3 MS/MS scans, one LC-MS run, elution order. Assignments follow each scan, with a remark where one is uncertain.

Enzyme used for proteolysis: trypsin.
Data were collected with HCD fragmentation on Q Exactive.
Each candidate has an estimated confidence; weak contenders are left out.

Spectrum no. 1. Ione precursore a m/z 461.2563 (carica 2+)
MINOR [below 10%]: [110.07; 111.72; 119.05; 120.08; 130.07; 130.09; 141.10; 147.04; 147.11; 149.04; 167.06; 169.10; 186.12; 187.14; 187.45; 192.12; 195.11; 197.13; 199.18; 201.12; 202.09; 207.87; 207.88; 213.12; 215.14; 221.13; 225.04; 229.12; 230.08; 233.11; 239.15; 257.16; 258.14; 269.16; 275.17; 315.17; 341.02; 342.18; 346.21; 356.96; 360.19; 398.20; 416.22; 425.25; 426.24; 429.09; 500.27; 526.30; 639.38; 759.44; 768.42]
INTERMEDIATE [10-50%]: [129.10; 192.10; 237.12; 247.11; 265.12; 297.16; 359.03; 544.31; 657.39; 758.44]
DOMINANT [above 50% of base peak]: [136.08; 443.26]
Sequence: YTITPAQK
Est. probability: 0.99
PTMs: none
Error: +1.4 ppm
Termini: one end was not made by the enzyme
Residues the ladder does not order: none
Identified fragments: 136.08 (imm(Y)) | 443.26 (y4) | 237.12 (a2) | 544.31 (y5) | 297.16 (internal PAQ) | 657.39 (y6) | 265.12 (b2) | 758.44 (y7) | 247.11 (b2-H2O) | 129.10 (y1-H2O) | 275.17 (y2) | 187.14 (internal TI-CO) | 258.14 (y2-NH3) | 257.16 (y2-H2O) | 215.14 (internal TI) | 398.20 (internal TPAQ) | 346.21 (y3) | 147.11 (y1) | 197.13 (internal TI-H2O) | 425.25 (y4-H2O) | 526.30 (y5-H2O) | 169.10 (internal PA) | 360.19 (b3-H2O) | 426.24 (y4-NH3) | 639.38 (y6-H2O) | 141.10 (internal PA-CO) | 130.09 (y1-NH3)

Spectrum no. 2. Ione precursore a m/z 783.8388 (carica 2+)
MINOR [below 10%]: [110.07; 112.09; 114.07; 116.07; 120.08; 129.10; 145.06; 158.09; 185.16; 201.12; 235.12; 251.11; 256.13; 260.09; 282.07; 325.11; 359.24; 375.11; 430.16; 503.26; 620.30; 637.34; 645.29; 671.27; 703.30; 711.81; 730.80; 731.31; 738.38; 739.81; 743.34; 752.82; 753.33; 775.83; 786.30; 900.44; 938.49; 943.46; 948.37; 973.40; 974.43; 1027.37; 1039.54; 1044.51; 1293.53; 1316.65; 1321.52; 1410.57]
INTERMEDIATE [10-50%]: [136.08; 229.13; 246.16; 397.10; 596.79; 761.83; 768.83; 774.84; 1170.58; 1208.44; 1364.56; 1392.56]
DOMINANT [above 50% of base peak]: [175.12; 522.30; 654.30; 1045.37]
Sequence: SGDDMTSLTDYIAR with a sodium ion in place of a proton (+21.982 Da); the site is not settled
Est. probability: 0.90
Identified fragments: 522.30 (y4) | 175.12 (y1) | 1045.37 (b10) | 397.10 (b4) | 774.84 (parent-H2O(2+)) | 1170.58 (y10) | 1392.56 (b13) | 246.16 (y2) | 136.08 (imm(Y)) | 1364.56 (a13) | 229.13 (y2-NH3) | 1208.44 (b11) | 158.09 (y1-NH3) | 1321.52 (b12) | 359.24 (y3) | 711.81 (y12(2+)) | 637.34 (y5) | 1293.53 (a12) | 112.09 (imm(R-NH3)) | 145.06 (b2) | 620.30 (y5-NH3) | 282.07 (b3) | 938.49 (y8) | 201.12 (internal SL) | 1039.54 (y9) | 1027.37 (b10-H2O) | 703.30 (y12-NH3(2+)) | 738.38 (y6)

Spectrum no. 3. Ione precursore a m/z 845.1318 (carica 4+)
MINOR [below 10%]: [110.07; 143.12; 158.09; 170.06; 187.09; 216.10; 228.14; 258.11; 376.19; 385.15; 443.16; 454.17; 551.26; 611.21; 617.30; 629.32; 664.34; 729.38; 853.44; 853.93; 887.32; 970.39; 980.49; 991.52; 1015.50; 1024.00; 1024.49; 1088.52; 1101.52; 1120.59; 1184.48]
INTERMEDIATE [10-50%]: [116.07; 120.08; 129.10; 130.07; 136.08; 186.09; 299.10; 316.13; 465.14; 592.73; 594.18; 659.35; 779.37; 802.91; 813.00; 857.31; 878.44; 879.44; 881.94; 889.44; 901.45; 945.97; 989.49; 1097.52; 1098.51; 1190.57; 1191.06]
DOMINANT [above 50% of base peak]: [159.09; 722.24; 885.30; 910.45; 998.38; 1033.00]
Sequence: HN[Ammonia-loss]DDEQYIWESSAGGTFSIRPDTEGEQLGR
Est. probability: 0.70
Identified fragments: 910.45 (y17(2+)) | 885.30 (b7) | 998.38 (b8) | 159.09 (imm(W)) | 722.24 (b6) | 1033.00 (y20(2+)) | 136.08 (imm(Y)) | 945.97 (y18(2+)) | 881.94 (y16(2+)) | 989.49 (y19(2+)) | 889.44 (y8) | 120.08 (imm(F)) | 1097.52 (y21(2+)) | 316.13 (internal WE) | 1190.57 (y22(2+)) | 592.73 (b9(2+)) | 594.18 (b5) | 465.14 (b4) | 802.91 (y14(2+)) | 857.31 (a7) | 659.35 (y6) | 901.45 (y17-H2O(2+)) | 186.09 (internal AGG) | 853.44 (y15(2+)) | 1024.49 (y20-NH3(2+)) | 110.07 (imm(H)) | 970.39 (a8) | 1101.52 (y10) | 729.38 (y13(2+)) | 1088.52 (y21-H2O(2+)) | 1184.48 (b9) | 551.26 (y10(2+)) | 1024.00 (y20-H2O(2+)) | 158.09 (y1-NH3) | 443.16 (b7(2+)) | 980.49 (y19-H2O(2+)) | 629.32 (y11(2+)) | 258.11 (internal EQ)